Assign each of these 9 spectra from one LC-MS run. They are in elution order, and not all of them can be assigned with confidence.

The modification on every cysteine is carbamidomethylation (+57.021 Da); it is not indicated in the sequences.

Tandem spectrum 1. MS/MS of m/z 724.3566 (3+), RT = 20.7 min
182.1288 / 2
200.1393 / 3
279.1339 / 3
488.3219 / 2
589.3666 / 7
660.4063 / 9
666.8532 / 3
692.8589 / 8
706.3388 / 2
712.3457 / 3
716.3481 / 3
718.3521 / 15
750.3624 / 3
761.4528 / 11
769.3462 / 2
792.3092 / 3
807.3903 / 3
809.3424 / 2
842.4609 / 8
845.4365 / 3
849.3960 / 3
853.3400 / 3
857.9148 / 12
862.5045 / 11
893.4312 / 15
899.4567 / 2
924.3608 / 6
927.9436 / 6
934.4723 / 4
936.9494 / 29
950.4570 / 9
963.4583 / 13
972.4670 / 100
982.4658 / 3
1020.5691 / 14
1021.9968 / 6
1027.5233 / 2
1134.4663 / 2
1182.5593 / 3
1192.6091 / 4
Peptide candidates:
1. QVASATNDVAGDGTTTATVLTR + a sodium ion in place of a proton (+21.982 Da) (site open) (confidence 90%)
Fragment annotation: y4 at 488.3219, y5 at 589.3666, y6 at 660.4063, y7 at 761.4528, y8 at 862.5045, y10 at 1020.5691, y12 at 1192.6091, y15^2+ at 750.3624, y16^2+ at 807.3903, y17^2+ at 857.9148, y18^2+ at 893.4312, y19^2+ at 936.9494, y20^2+ at 972.4670, y21^2+ at 1021.9968, b8 at 809.3424, y17-NH3^2+ at 849.3960, y19-H2O^2+ at 927.9436, y20-H2O^2+ at 963.4583, b8-NH3 at 792.3092, b12-NH3 at 1134.4663, a2 at 200.1393, p-H2O^3+ at 718.3521

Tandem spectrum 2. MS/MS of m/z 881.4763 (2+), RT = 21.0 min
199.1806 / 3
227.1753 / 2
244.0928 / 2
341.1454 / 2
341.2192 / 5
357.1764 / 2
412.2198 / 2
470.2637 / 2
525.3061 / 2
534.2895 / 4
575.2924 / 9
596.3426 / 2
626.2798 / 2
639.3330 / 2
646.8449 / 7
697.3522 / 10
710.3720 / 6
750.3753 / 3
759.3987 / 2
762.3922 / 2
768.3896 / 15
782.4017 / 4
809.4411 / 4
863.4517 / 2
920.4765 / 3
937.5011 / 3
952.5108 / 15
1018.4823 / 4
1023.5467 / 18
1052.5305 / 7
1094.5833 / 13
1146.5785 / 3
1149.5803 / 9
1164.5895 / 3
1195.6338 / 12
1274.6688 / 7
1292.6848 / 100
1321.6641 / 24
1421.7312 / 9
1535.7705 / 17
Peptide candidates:
1. IINEPTAAAIAYGSDKK (confidence 75%)
Fragment annotation: y5 at 534.2895, y6 at 697.3522, y7 at 768.3896, y9 at 952.5108, y10 at 1023.5467, y11 at 1094.5833, y12 at 1195.6338, y13 at 1292.6848, y13^2+ at 646.8449, y14 at 1421.7312, y15 at 1535.7705, b2 at 227.1753, b3 at 341.2192, b4 at 470.2637, y7-H2O at 750.3753, y13-H2O at 1274.6688, a2 at 199.1806, internal-NE at 244.0928, internal-NEP at 341.1454, internal-INE at 357.1764, internal-PTAAA at 412.2198, internal-PTAAAI at 525.3061

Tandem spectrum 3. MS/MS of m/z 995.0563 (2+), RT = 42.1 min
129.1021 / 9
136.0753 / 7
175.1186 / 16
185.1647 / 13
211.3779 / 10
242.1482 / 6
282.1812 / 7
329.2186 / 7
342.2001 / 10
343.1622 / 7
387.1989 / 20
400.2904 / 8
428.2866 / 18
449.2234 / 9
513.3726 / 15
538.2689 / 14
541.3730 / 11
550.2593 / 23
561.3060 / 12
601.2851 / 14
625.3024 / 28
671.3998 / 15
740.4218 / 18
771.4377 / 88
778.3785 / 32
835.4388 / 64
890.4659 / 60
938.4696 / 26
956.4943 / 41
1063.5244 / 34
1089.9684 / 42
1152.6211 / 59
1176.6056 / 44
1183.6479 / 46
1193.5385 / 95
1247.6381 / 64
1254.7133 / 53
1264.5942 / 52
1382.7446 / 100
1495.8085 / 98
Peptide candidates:
1. KVTVLGAAGGIGQPLSMLM[+15.9949]K picked at isotope +2 (confidence 55%)
2. KVTVLGAAGGIGQPLSM[+15.9949]LMK picked at isotope +2 (confidence 30%)
The peaks do not settle the modification site.
Fragment annotation under the best match: y4 at 538.2689, y5 at 625.3024, y7 at 835.4388, y12 at 1247.6381, b3 at 329.2186, b4 at 428.2866, b5 at 541.3730, y1-H2O at 129.1021, y5-CH4SO at 561.3060, y7-CH4SO at 771.4377, y12-CH4SO at 1183.6479, y15-CH4SO at 1382.7446, a4 at 400.2904, a5 at 513.3726

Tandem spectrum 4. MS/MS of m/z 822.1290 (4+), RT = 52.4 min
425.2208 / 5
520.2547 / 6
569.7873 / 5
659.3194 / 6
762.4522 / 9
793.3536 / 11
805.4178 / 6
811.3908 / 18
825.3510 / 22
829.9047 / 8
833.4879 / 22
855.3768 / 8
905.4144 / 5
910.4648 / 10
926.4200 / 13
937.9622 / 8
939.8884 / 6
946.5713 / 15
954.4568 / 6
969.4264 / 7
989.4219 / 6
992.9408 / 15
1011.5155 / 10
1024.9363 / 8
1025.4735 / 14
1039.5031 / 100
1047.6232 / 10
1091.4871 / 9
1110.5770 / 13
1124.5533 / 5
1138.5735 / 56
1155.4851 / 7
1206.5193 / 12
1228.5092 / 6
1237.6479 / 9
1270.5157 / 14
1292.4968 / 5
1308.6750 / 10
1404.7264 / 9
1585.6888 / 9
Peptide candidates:
1. IAEERPDVEVVAINDPFIDGEYMAYMFK with an aluminium ion in place of three protons (+23.958 Da); the site is not settled (confidence 40%)
Fragment annotation: y3 at 425.2208, y5 at 659.3194, y16^2+ at 989.4219, y17^2+ at 1024.9363, b7 at 811.3908, b8 at 910.4648, b9 at 1039.5031, b9^2+ at 520.2547, b10 at 1138.5735, b10^2+ at 569.7873, b11 at 1237.6479, b12 at 1308.6750, b13-NH3 at 1404.7264, a10 at 1110.5770

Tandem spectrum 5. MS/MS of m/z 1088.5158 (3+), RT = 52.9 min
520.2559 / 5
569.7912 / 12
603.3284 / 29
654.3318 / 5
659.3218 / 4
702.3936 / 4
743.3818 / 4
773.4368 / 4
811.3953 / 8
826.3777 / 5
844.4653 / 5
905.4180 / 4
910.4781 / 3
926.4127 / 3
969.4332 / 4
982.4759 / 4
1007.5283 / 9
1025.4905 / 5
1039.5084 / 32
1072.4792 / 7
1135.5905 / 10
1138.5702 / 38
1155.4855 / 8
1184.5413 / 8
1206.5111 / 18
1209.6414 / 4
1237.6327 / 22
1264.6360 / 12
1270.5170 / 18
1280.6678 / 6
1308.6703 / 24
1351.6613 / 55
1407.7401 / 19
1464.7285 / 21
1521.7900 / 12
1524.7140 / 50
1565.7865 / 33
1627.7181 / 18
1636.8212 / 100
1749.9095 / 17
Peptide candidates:
1. IAEERPDVEVVAVNDPFIDGEYM[+15.9949]AYMFK (confidence 40%)
Fragment annotation: y5 at 659.3218, y7 at 969.4332, y9 at 1155.4855, y10 at 1270.5170, y13 at 1627.7181, b7 at 811.3953, b9 at 1039.5084, b9^2+ at 520.2559, b10 at 1138.5702, b10^2+ at 569.7912, b11 at 1237.6327, b12 at 1308.6703, b13 at 1407.7401, b14 at 1521.7900, b15 at 1636.8212, y7-CH4SO at 905.4180, y10-CH4SO at 1206.5111, a11 at 1209.6414

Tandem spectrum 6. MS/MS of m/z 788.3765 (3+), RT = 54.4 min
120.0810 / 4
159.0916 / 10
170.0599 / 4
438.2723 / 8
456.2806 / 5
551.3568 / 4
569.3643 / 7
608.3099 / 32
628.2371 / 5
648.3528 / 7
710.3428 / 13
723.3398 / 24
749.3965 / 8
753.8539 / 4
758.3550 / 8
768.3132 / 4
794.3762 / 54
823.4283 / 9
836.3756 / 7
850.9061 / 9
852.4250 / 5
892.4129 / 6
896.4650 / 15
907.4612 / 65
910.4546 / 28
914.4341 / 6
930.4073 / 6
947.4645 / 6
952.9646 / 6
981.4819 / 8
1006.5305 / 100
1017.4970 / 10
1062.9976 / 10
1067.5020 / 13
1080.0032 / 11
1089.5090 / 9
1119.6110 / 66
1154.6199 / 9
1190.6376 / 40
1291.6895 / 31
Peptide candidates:
1. WGSAGADIVVESTGVFTTLDTAK with a potassium ion in place of a proton (+37.956 Da) (unlocalised) (confidence 40%)
Fragment annotation: y6 at 648.3528, y7 at 749.3965, y8 at 896.4650, y14^2+ at 753.8539, y18^2+ at 952.9646, y19^2+ at 981.4819, b8 at 758.3550, y15-H2O^2+ at 794.3762, y22-H2O^2+ at 1080.0032, immonium F at 120.0810, immonium W at 159.0916

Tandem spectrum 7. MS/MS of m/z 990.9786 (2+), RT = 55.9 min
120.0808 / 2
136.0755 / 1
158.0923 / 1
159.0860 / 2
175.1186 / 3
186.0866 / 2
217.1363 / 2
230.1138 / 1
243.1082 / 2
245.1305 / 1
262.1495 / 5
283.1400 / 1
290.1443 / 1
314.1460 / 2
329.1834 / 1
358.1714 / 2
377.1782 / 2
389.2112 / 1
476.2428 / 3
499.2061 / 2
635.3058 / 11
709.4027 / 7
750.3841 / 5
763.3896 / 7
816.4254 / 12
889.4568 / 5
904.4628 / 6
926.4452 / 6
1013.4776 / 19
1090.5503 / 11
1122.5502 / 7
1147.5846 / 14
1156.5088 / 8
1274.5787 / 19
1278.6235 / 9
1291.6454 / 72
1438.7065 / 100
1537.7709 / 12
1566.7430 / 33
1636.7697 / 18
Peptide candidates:
1. NAGATQFGSGWAW[+31.9898]LLVDR (confidence 50%)
2. NAGATQFGSGW[+31.9898]AWLLVDR (confidence 35%)
The peaks do not settle the modification site.
Fragment annotation under the best match: y1 at 175.1186, y2 at 290.1443, y3 at 389.2112, y9 at 1147.5846, y11 at 1291.6454, y12 at 1438.7065, b2 at 186.0866, b3 at 243.1082, b4 at 314.1460, y6-NH3 at 816.4254, a2 at 158.0923, internal-TQ at 230.1138, internal-GATQ at 358.1714, internal-TQF at 377.1782, immonium F at 120.0808

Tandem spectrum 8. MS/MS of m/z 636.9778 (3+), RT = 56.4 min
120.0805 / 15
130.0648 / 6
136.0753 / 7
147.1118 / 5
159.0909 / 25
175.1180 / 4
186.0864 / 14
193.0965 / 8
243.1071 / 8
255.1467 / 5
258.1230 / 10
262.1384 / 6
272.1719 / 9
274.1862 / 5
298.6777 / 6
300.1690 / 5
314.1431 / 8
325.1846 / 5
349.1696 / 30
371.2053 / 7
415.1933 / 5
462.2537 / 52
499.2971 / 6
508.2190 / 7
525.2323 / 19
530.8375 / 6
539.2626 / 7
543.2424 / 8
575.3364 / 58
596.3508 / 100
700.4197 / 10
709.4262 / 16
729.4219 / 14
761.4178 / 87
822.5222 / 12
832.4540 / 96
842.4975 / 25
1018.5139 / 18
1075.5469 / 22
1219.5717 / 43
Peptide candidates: no reliable match

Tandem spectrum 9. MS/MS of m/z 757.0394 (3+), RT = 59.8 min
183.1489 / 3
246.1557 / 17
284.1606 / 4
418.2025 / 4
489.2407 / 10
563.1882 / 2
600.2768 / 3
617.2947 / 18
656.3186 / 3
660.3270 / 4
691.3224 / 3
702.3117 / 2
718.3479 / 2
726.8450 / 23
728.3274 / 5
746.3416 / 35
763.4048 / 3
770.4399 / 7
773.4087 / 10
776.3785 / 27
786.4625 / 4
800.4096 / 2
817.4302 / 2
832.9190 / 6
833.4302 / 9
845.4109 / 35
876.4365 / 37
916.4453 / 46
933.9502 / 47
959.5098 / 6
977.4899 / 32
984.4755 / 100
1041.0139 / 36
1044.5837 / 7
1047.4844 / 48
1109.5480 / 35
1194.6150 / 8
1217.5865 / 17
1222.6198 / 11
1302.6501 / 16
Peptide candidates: unidentified

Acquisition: Sample: Polytomella sp. SAG 198.80. Experimental condition: strain: SAG 198.80; material: cells; medium: HBP medium with butyrate (1 gC/L); time: exponential growth phase. The proteins had been digested by trypsin. What were the spectra measured on? Q Exactive HF.